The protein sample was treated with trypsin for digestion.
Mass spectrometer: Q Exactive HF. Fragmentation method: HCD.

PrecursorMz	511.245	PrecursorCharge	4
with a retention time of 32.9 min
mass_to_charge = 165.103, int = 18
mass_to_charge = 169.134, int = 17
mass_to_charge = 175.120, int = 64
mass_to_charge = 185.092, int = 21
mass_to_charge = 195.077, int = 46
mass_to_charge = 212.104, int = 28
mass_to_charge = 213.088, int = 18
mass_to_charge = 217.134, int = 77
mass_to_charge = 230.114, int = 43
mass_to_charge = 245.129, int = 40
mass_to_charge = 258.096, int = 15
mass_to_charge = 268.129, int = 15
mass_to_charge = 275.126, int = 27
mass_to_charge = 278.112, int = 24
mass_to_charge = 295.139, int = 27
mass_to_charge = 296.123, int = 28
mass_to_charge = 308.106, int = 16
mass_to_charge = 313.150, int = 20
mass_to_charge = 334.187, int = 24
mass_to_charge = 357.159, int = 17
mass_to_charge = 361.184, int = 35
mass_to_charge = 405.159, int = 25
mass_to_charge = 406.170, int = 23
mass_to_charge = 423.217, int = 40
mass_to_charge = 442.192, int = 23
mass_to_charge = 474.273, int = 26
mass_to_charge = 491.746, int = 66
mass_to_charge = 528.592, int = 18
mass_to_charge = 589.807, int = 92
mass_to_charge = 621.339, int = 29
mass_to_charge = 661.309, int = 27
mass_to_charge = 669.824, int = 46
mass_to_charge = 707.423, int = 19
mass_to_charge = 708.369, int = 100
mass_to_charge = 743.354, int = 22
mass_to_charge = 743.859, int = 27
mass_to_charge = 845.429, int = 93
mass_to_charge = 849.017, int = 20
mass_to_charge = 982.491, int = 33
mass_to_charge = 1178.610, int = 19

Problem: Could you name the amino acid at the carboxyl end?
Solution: Arginine, i.e. R.

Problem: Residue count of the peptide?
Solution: 17 residues.

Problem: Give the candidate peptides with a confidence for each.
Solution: ETTQPFC[+57.0215]PVHHSFLADR, probability 99%

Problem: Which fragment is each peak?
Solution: 175.12 is y1+; 361.18 is y3+; 474.27 is y4+; 621.34 is y5+; 708.37 is y6+; 845.43 is y7+; 423.22 is y7++; 982.49 is y8+; 491.75 is y8++; 1178.61 is y10+; 589.81 is y10++; 669.82 is y11++; 743.35 is y12++; 661.31 is y11-NH3++; 213.09 is b2-H2O+; 442.19 is b4-H2O+; 212.10 is int(TQ-H2O); 217.13 is int(PF-CO); 230.11 is int(TQ); 245.13 is int(PF); 275.13 is int(HH); 308.11 is int(FC[+57.0215]); 334.19 is int(PVH); 357.16 is int(C[+57.0215]PV); 405.16 is int(PFC[+57.0215]); 743.86 is y12++ isotope

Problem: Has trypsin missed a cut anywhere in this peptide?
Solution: Zero.

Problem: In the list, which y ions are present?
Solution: y1, y3, y4, y5, y6, y7, y8, y10, y11 and y12.